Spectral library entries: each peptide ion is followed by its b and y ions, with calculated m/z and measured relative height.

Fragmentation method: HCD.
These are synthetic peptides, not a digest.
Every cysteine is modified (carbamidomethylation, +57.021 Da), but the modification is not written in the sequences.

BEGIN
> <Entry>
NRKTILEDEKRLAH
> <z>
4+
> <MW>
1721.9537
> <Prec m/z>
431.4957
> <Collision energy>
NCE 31
      m/e     Abund       ion
-----------------------------
  156.077        77        y1
  227.114         8        y2
  250.651        14     b4^2+
  271.151         9        b2
  290.159         3     y7^3+
  307.193         9     b5^2+
  312.701        34     y5^2+
  340.198         5        y3
  363.735         4     b6^2+
  370.868         4     y9^3+
  377.222        24     y6^2+
  399.246        38        b3
  434.735        41     y7^2+
  485.769         8     b8^2+
  496.299         8        y4
  499.257        72     y8^2+
  500.294        24        b4
  523.302         5    b13^3+
  555.799       100     y9^2+
  612.341        14    y10^2+
  613.378        15        b5
  624.394         8        y5
  692.389         3    b11^2+
  753.437         7        y6
  868.464        15        y7
  997.506         8        y8
END

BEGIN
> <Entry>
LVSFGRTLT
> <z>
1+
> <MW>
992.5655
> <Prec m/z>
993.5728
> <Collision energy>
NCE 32
      m/e     Abund       ion
-----------------------------
  213.160        19        b2
  300.192        26        b3
  490.298        10        y4
  547.320        12        y5
  660.383       100        b6
  694.388        23        y6
  761.430        44        b7
  781.420        17        y7
  874.515        78        b8
END

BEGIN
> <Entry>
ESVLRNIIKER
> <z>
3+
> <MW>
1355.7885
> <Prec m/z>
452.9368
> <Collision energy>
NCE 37
      m/e     Abund       ion
-----------------------------
  175.119        55        y1
  216.632         1     y3^2+
  217.082         5        b2
  273.174         2     y4^2+
  304.162        20        y2
  386.737         1     y6^2+
  432.257       100        y3
  464.788        22     y7^2+
  521.330        54     y8^2+
  527.324         2     b9^2+
  545.341        58        y4
  570.864        46     y9^2+
  585.336         4        b5
  614.380        58    y10^2+
  658.425         8        y5
  699.378        14        b6
  772.468        15        y6
  812.462         5        b7
 1053.641         2        b9
END

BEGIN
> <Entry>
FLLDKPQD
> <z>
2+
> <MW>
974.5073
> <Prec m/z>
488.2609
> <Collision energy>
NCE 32
      m/e     Abund       ion
-----------------------------
  134.045         1        y1
  244.129         8     y4^2+
  261.160        21        b2
  262.103         5        y2
  359.156       100        y3
  487.251        15        y4
  602.278        23        y5
  715.362        63        y6
  828.446        10        y7
END

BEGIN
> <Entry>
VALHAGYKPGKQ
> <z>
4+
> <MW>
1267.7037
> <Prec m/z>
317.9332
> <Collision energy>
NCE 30
      m/e     Abund       ion
-----------------------------
  147.076        25        y1
  171.113         4        b2
  215.126        43     y4^2+
  275.171        20        y2
  329.179        11     y9^3+
  332.193        24        y3
  366.873         3    y10^3+
  389.216         3     y7^2+
  390.552         2    y11^3+
  424.735         8     y8^2+
  429.246       100        y4
  493.264        25     y9^2+
  549.806         2    y10^2+
  585.325        13    y11^2+
  720.404         4        y6
  777.425        10        y7
  848.462         9        y8
END

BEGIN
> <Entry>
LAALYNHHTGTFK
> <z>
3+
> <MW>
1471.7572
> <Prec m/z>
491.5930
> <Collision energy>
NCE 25
      m/e     Abund       ion
-----------------------------
  147.113         2        y1
  185.128        19        b2
  256.166         6        b3
  294.181         1        y2
  414.212         1     y7^2+
  452.250         1        y4
  471.233         3     y8^2+
  552.765        19     y9^2+
  609.307        18    y10^2+
  644.825       100    y11^2+
  680.344        57    y12^2+
  690.357         3        y6
  827.416         2        y7
  941.459         2        y8
 1104.522         2        y9
END

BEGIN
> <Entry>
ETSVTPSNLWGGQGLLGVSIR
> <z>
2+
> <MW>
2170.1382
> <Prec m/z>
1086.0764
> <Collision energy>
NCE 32
      m/e     Abund       ion
-----------------------------
  175.119        16        y1
  231.098        11        b2
  288.203         6        y2
  318.130        13        b3
  375.235        44        y3
  417.198         9        b4
  474.303         7        y4
  518.246        12        b5
  531.325        39        y5
  621.851         2    y12^2+
  644.409        23        y6
  757.493         6        y7
  814.515        29        y8
  827.457        23    y16^2+
  877.981         7    y17^2+
  927.515         1    y18^2+
  929.457         4        b9
  942.573         9        y9
  999.595        24       y10
 1056.616       100       y11
 1172.558         2       b11
 1242.695        81       y12
 1355.779        18       y13
 1469.822         9       y14
 1556.854         9       y15
 1653.907        83       y16
 1754.955        12       y17
END

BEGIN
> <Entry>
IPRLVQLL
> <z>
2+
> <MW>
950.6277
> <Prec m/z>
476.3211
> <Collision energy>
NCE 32
      m/e     Abund       ion
-----------------------------
  132.102        22        y1
  245.186        23        y2
  354.232        19     b6^2+
  367.245         4        b3
  371.253         3     y6^2+
  410.774         2     b7^2+
  480.329         5        b4
  579.398        30        b5
  707.456       100        b6
  741.498         5        y6
  820.540        24        b7
  838.551        22        y7
END

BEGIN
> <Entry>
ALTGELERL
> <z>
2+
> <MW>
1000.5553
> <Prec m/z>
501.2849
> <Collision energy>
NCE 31
      m/e     Abund       ion
-----------------------------
  132.102         5        y1
  185.128        30        b2
  286.176         5        b3
  288.203         5        y2
  409.224         4     y7^2+
  417.246        11        y3
  435.738         5     b8^2+
  530.330        21        y4
  659.372        16        y5
  716.394        59        y6
  817.441       100        y7
END

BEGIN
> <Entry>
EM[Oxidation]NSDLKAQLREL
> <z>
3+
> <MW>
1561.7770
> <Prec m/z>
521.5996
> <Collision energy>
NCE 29
      m/e     Abund       ion
-----------------------------
  132.102         6        y1
  261.145         2        y2
  277.085        12        b2
  329.698         2     y5^2+
  365.216         4     y6^2+
  417.246        17        y3
  429.264        40     y7^2+
  485.806        63     y8^2+
  530.330        36        y4
  543.319        35     y9^2+
  586.835        46    y10^2+
  593.187         3        b5
  643.857       100    y11^2+
  658.388        28        y5
  717.375         6    y12^2+
  729.425        60        y6
  857.520         9        y7
  970.604         3        y8
 1085.631         2        y9
END

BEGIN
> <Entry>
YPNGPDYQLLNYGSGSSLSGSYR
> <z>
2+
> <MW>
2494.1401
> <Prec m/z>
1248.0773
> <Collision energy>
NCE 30
      m/e     Abund       ion
-----------------------------
  175.119        11        y1
  261.123        20        b2
  432.188        12        b4
  482.236        21        y4
  569.268        32        y5
  644.267        31        b6
  682.352        10        y6
  769.384        10        y7
  807.331         9        b7
  856.416        10        y8
  913.437        28        y9
  935.389        21        b8
 1000.469        29       y10
 1048.473         8        b9
 1057.491       100       y11
 1060.998         9    y20^2+
 1161.557         9       b10
 1166.546        39    y22^2+
 1220.554        68       y12
 1334.597        95       y13
 1447.681        55       y14
 1560.765        38       y15
 1688.824         9       y16
END

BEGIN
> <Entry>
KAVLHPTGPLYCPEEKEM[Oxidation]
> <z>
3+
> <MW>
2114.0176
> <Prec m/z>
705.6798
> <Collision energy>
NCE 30
      m/e     Abund       ion
-----------------------------
  166.053        15        y1
  295.096         4        y2
  299.208         3        b3
  389.668        37     y6^2+
  402.740         7     b8^2+
  412.292         5        b4
  423.191        14        y3
  451.266        18     b9^2+
  469.683        15     y7^2+
  507.808        30    b10^2+
  549.351        34        b5
  552.233        14        y4
  589.340        19    b11^2+
  669.355        13    b12^2+
  681.276         9        y5
  684.794         3    y11^2+
  747.451         3        b7
  778.329       100        y6
  783.844         4    y13^2+
  804.473         9        b8
  938.359        20        y7
  993.969         3    y17^2+
 1014.609        21       b10
 1101.423         7        y8
 1177.673        18       b11
END